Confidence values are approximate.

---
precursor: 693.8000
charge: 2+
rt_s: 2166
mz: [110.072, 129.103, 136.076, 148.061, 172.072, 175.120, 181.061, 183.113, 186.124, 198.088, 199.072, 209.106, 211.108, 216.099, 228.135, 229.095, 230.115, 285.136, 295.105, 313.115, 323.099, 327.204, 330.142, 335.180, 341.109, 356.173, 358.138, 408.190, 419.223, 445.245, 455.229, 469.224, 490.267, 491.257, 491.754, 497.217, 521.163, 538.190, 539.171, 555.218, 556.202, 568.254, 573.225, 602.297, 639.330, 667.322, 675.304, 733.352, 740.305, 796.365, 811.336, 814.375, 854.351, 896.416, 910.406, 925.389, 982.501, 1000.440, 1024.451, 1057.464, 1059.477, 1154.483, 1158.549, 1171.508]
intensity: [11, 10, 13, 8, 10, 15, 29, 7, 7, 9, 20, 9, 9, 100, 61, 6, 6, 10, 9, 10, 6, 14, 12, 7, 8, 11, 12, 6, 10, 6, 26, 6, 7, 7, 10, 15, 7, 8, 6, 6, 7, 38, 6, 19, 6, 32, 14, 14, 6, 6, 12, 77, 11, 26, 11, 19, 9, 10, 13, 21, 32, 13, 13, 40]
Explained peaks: 148.061 is y(1) +E, 455.229 is y(4) +HAV, 602.297 is y(5) +F, 814.375 is y(7) +PD, 1000.440 is y(9) +GE, 1057.464 is y(10) +G, 1171.508 is y(11) +N, 216.099 is b(2) +SQ, 330.142 is b(3) +N, 573.225 is b(6) +GGE, 796.365 is y(7)-H2O, 1154.483 is y(11)-NH3, 198.088 is b(2)-H2O, 199.072 is b(2)-NH3, 313.115 is b(3)-NH3, 555.218 is b(6)-H2O, 556.202 is b(6)-NH3, 172.072 is int. NG, 209.106 is int. HA, 229.095 is int. NGG, 285.136 is int. FH, 356.173 is int. FHA, 358.138 is int. NGGE, 497.217 is int. PDFH, 568.254 is int. PDFHA, 667.322 is int. PDFHAV, 110.072 is imm(H)
Top hit: SQNGGEPDFHAVE, probability 99%
Modified residues: none
From protein: Signal transducer and activator of transcription 1-alpha/beta (STAT1, P42224)
Location: 620-632
Neutral mass: 1385.585 Da

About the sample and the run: The sample material stems from Homo sapiens. Dissociation method: HCD.